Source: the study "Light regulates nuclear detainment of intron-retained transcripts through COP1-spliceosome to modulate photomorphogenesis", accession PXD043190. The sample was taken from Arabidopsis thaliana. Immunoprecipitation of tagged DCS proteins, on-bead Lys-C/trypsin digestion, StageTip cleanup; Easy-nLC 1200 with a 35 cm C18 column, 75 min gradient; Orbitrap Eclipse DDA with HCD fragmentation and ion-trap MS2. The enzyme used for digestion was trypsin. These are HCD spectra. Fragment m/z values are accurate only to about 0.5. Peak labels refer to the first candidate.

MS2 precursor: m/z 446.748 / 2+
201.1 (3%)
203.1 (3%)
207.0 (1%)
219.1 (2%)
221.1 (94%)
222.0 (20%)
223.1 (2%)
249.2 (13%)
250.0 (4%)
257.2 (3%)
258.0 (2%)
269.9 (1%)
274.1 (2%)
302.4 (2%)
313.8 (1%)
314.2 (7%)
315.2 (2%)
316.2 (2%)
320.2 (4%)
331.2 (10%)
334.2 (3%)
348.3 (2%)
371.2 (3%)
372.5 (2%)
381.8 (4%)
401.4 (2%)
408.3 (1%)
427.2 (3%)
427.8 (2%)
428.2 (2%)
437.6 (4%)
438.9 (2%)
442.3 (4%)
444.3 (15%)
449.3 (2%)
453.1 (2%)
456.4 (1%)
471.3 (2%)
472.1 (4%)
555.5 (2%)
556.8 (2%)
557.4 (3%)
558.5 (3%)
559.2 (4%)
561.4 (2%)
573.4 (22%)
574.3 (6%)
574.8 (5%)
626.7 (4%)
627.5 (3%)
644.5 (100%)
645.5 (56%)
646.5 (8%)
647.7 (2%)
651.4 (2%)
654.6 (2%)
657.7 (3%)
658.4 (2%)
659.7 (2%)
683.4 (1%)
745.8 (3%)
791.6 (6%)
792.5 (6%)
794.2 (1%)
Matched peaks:
* 331.2 = y3 +GVR
* 444.3 = y4 +L
* 573.4 = y5 +E
* 644.5 = y6 +A
* 791.6 = y7 +F
* 249.2 = b2 +TF
* 320.2 = b3 +A
* 257.2 = y2-NH3
* 221.1 = a2
* 574.3 = y5 isotope
* 645.5 = y6 isotope
First choice: TFAELGVR (99%)
Formula: C40H65N11O12
Calculated monoisotopic mass: 891.4814 Da
Explained intensity: 67%
Bonds covered: 5 of 7
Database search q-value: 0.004
Measured neutral mass: 891.481 Da